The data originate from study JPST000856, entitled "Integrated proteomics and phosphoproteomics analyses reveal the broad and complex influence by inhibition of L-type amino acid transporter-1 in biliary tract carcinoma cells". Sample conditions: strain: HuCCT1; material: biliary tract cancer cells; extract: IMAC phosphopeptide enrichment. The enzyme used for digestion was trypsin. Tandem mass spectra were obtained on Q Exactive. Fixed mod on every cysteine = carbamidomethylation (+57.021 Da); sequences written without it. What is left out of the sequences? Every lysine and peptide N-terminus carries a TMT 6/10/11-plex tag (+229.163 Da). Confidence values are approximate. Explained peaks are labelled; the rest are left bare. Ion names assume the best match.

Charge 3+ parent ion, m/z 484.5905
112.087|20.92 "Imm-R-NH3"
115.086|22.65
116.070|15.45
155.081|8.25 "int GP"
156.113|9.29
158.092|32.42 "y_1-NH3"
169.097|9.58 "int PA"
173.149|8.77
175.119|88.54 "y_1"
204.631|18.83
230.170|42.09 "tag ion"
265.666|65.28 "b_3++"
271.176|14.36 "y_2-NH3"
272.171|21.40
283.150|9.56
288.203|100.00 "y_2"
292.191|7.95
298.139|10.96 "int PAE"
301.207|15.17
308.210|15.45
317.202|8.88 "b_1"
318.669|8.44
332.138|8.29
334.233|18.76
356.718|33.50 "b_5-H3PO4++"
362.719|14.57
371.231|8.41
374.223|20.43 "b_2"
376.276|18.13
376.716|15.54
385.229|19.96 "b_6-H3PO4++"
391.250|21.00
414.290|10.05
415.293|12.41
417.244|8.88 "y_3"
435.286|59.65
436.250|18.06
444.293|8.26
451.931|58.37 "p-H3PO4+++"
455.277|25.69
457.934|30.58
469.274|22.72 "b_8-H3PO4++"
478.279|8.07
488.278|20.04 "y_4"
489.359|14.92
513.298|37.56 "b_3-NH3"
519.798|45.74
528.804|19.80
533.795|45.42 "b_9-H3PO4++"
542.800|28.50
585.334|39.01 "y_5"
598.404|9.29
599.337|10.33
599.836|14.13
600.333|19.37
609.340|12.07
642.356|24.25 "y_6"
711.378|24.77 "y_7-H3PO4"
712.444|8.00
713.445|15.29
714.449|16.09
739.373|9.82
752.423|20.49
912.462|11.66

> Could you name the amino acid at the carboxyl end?
R, arginine.

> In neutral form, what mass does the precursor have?
Neutral mass = 3 × (m/z − 1.00728) = 1450.750 Da.

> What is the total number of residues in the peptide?
The peptide is 11 residues long.

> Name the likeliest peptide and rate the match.
SGRLS(ph)GPAELR
Certainty: 99%

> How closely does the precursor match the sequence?
The m/z calculates to 484.5905, so the error is 0.0 ppm.